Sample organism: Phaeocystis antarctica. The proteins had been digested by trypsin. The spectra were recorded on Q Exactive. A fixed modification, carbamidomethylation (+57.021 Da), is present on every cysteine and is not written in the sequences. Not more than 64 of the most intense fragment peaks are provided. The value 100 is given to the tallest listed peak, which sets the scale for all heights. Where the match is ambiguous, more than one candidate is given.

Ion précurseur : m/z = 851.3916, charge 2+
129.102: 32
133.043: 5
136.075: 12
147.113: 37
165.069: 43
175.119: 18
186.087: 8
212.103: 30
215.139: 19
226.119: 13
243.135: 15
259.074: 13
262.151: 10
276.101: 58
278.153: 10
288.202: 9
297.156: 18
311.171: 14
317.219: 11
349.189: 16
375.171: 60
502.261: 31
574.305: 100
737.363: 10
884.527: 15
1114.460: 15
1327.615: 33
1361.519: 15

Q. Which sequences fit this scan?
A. M[Oxidation]QVGQYQNYPQAMK - 99%

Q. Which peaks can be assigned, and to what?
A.
- 574.305: y5
- 375.171: b3
- 276.101: b2
- 147.113: y1
- 1327.615: y11
- 129.102: y1-H2O
- 212.103: b2-CH4SO
- 297.156: int. PQA
- 349.189: y3
- 311.171: b3-CH4SO
- 259.074: b2-NH3
- 226.119: int. PQ
- 136.075: imm Y
- 278.153: y2
- 737.363: y6
- 186.087: int. GQ

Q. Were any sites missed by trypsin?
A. There are none.

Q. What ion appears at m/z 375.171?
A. m/z 375.171, ion b3, the first 3 residues (MQV), charge 1+.

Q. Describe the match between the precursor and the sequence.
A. m/z (calc) = 851.3898; error = +2.1 ppm.